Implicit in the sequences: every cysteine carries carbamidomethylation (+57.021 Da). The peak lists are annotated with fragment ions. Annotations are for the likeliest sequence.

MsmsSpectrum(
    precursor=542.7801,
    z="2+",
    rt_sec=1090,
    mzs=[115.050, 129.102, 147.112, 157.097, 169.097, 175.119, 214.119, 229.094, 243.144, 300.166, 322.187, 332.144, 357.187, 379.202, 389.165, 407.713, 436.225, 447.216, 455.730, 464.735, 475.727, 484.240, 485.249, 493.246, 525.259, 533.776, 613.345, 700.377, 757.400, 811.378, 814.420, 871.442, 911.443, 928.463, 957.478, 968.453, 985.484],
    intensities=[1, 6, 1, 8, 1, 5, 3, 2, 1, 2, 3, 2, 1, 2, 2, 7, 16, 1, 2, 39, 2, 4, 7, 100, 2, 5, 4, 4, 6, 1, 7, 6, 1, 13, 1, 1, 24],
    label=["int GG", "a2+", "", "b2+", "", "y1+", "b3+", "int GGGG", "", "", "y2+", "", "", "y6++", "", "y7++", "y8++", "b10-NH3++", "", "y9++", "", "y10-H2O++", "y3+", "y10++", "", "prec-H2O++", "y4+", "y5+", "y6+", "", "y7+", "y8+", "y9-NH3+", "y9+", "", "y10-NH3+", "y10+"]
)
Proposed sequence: VGGGGGSKYFR
Posterior probability: 0.99
Competing matches: none
Mods: none; Calculated monoisotopic mass: 1083.5461 Da; Intensity explained: 94%; Precursor neutral mass: 1083.546 Da

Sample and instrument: Fragment ions were generated by HCD. Source: synthetic peptides.